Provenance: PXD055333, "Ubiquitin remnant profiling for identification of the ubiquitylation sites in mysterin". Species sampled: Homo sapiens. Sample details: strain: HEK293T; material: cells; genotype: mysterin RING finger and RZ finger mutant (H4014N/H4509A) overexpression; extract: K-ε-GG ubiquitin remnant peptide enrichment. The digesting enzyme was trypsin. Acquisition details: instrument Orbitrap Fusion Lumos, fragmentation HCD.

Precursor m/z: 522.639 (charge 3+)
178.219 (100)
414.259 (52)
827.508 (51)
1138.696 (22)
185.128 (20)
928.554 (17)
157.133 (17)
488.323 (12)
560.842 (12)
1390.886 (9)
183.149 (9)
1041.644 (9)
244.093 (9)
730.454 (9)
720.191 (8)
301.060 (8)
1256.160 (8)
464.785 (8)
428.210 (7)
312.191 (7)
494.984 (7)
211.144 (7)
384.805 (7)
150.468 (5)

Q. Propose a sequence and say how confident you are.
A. LADQPLTPK(+114.04)SILR (almost certain)

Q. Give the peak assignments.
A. a(2) (157.133), int(PL-28) (183.149), b(2) (185.128), int(PL) (211.144), int(DQ) (244.093), int(PLT) (312.191), y(6)^2 (414.259), b(4) (428.210), y(7)^2 (464.785), y(4) (488.323), y(9)-18^2 (560.842), y(5) (730.454), y(6) (827.508), y(7) (928.554), y(8) (1041.644), y(9) (1138.696)